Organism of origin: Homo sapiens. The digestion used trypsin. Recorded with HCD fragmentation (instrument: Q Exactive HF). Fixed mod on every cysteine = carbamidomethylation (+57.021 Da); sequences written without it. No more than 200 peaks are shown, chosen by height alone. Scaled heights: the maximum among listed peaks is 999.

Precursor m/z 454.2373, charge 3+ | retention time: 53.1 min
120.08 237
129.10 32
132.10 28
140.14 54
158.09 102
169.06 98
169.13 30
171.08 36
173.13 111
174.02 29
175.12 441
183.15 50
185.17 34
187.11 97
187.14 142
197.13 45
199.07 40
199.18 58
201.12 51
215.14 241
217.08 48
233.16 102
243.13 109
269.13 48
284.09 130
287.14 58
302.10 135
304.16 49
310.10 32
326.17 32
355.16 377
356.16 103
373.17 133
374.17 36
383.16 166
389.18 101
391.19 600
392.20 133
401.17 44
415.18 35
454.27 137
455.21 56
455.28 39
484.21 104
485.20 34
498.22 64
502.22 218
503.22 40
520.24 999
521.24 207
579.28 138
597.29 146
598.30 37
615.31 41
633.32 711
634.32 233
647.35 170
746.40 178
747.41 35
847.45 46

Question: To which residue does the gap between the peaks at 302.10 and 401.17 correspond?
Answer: The step is 99.07; valine (V) has residue mass 99.07 and matches it.

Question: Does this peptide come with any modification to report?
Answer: Modifications to report: none.

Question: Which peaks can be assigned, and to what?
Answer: y1 175.12, y2 304.16, y3 391.19, y4 520.24, y5 633.32, y6 746.40, y7 847.45, b3 302.10, b4 401.17, y1-NH3 158.09, y2-NH3 287.14, y3-NH3 374.17, y4-H2O 502.22, b2-H2O 169.06, b3-H2O 284.09, b4-H2O 383.16, b6-H2O 597.29, a4 373.17, int. LT-CO 187.14, int. LT-H2O 197.13, int. ES-H2O 199.07, int. LT 215.14, int. ES 217.08, int. LE 243.13, y3 13C 392.20, y4 13C 521.24, b6-H2O 13C 598.30, y5 13C 634.32, y6 13C 747.41

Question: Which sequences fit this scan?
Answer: EGDVLTLLESER
Reliability: 0.99

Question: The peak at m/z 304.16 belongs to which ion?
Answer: It is y2 at m/z 304.16: the last 2 residues (ER), charge 1+.

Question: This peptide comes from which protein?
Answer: Small ribosomal subunit protein eS28 (RPS28, P62857), residues 52 to 63.

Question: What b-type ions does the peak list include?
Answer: b3 and b4.

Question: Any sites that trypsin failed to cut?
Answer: Missed sites: 0.